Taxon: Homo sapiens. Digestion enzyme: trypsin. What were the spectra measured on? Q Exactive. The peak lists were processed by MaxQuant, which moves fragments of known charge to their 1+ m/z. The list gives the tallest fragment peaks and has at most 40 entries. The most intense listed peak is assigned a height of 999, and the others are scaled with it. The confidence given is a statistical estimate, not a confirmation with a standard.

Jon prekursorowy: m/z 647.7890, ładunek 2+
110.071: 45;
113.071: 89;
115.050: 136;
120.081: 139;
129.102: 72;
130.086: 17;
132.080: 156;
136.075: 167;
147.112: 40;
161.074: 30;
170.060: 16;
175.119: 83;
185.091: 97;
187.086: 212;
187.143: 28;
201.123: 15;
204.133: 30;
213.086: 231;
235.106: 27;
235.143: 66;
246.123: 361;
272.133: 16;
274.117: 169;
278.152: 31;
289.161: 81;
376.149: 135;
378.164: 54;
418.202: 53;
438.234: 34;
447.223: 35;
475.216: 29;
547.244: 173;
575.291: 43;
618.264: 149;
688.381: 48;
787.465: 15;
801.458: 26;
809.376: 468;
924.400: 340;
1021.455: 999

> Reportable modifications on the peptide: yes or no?
No.

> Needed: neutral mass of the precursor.
It is 1293.563 Da, since (m/z − 1.00728) × 2 gives that value.

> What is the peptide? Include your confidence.
#1 SWPDYVEENR, 0.99

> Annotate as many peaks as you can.
175.119: y1+ | 289.161: y2+ | 418.202: y3+ | 547.244: y4+ | 809.376: y6+ | 924.400: y7+ | 1021.455: y8+ | 274.117: b2+ | 272.133: y2-NH3+ | 246.123: a2+ | 185.091: int. PD-CO | 213.086: int. PD | 376.149: int. PDY | 378.164: int. DYV | 475.216: int. PDYV | 136.075: imm Y

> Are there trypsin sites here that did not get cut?
There are none.

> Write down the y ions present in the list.
y1, y2, y3, y4, y6, y7 and y8.

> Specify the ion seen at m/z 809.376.
m/z 809.376 corresponds to y6+, i.e. the last 6 residues (YVEENR), charge 1+.

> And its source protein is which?
NACHT, LRR and PYD domains-containing protein 1 (NLRP1, Q9C000), residues 299 to 308.